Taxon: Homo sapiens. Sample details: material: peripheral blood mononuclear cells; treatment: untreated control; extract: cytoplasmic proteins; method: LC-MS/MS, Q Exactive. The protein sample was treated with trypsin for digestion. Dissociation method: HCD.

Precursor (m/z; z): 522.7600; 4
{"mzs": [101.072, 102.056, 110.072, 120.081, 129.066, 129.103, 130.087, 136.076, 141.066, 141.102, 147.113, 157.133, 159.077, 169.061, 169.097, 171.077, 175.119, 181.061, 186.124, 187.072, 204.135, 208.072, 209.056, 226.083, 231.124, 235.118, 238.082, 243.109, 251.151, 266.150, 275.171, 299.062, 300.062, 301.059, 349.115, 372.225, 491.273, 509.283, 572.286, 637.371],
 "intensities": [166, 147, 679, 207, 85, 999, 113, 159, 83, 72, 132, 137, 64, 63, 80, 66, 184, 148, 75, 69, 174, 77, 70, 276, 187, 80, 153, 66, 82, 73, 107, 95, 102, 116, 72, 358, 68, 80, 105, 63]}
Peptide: [Gln->pyro-Glu]-QNQGEGQHLQNSFKHPAGK [90%]
Mods: cyclisation to pyroglutamate on the N-terminus
Formula: C89H134N30O29
Precursor mass error: +8.4 ppm
Backbone bonds with an ion: 7 of 18
Protein match: Protein Daple (CCDC88C, Q9P219)
Observed mass: 2087.011 Da
Stretches of unproven order: Q1-N2, Q3-F13
Assigned peaks: {"immonium Q": 101.072, "immonium E": 102.056, "immonium H": 110.072, "immonium F": 120.081, "y1-H2O": 129.103, "y1-NH3": 130.087, "y1": 147.113, "y2-H2O": 186.124, "y2": 204.135, "b2-H2O": 208.072, "b2-NH3": 209.056, "b2": 226.083, "y3": 275.171, "y4": 372.225, "y5": 509.283, "y6": 637.371}